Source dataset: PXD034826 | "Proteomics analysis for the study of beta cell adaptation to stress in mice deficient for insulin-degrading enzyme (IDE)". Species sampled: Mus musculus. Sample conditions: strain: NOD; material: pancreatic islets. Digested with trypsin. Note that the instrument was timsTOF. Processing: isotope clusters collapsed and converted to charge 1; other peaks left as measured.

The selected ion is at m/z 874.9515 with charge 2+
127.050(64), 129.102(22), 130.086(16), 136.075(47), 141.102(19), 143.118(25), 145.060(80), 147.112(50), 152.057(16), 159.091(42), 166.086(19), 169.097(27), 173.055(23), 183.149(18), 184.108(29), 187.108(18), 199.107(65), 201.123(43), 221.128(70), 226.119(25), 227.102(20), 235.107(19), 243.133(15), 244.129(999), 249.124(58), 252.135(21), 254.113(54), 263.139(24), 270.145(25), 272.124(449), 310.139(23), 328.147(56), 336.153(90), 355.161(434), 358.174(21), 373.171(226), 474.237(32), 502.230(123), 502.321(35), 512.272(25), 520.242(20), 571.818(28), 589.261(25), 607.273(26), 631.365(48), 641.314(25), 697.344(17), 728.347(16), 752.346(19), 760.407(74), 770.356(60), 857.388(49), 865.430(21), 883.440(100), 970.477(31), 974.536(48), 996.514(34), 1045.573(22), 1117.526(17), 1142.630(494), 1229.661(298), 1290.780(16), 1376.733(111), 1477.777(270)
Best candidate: [Carbamidomethyl]-DVTFSPATIEEELIK
Confidence: 0.65
Alternative assignments: D[Carbamidomethyl]VTFSPATIEEELIK (0.25)
These differ only in where the modification sits.
Protein match: Mesencephalic astrocyte-derived neurotrophic factor (Manf, Q9CXI5); Taxon: Mus musculus; Measured neutral mass: 1747.888 Da
Ions assigned (best match): 129.102: y1-18, 130.086: y1-17, 141.102: internal PA-28, 145.060: a1, 147.112: y1, 169.097: internal PA, 173.055: b1, 201.123: internal VT, 221.128: internal TF-28, 235.107: internal FS, 243.133: internal IE, 244.129: a2, 249.124: internal TF, 252.135: internal PAT-18, 254.113: b2-18, 270.145: internal PAT, 272.124: b2, 336.153: internal TFS, 355.161: b3-18, 373.171: b3, 502.230: b4-18, 502.321: y4, 512.272: internal PATIE, 520.242: b4, 571.818: y10^2, 589.261: b5-18, 607.273: b5, 631.365: y5, 641.314: internal PATIEE, 760.407: y6, 974.536: y8, 1045.573: y9, 1142.630: y10, 1229.661: y11, 1376.733: y12, 1477.777: y13